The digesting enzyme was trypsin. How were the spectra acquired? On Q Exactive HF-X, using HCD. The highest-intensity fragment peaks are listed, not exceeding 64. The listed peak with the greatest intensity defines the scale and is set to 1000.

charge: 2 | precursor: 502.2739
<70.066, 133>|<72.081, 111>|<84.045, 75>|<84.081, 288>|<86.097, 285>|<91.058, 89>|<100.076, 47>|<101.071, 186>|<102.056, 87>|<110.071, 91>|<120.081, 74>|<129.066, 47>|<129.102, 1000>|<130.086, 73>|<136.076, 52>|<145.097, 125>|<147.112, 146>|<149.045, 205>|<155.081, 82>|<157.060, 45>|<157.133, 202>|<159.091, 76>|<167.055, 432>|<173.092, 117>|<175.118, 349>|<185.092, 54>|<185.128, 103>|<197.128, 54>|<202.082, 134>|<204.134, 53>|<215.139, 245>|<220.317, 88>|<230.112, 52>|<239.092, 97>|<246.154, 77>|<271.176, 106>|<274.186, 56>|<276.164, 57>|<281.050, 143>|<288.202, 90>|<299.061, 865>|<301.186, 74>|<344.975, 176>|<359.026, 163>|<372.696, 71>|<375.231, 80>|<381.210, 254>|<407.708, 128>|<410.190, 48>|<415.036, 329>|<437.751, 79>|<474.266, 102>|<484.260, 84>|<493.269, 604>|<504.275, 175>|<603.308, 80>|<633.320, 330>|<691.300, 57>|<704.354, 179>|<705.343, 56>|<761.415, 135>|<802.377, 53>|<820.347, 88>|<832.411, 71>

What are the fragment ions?
175.118 is y1, 276.164 is y2, 375.231 is y3, 504.275 is y4, 633.320 is y5, 761.415 is y6, 381.210 is y6^2, 437.751 is y7^2, 372.696 is y6-NH3^2, 102.056 is a1, 215.139 is a2, 493.269 is p-H2O^2, 72.081 is immonium V, 84.045 is immonium E-H2O, 84.081 is immonium K-NH3, 86.097 is immonium L/I

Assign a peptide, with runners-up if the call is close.
ELKEEVTR, probability 99%

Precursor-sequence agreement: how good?
The deviation from the calculated m/z of 502.2746 is -1.3 ppm.

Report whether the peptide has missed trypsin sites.
1 missed, following K3.

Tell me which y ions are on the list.
y1, y2, y3, y4, y5, y6 and y7.

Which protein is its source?
Kinesin-like protein KIF1B (KIF1B, O60333), residues 371 to 378.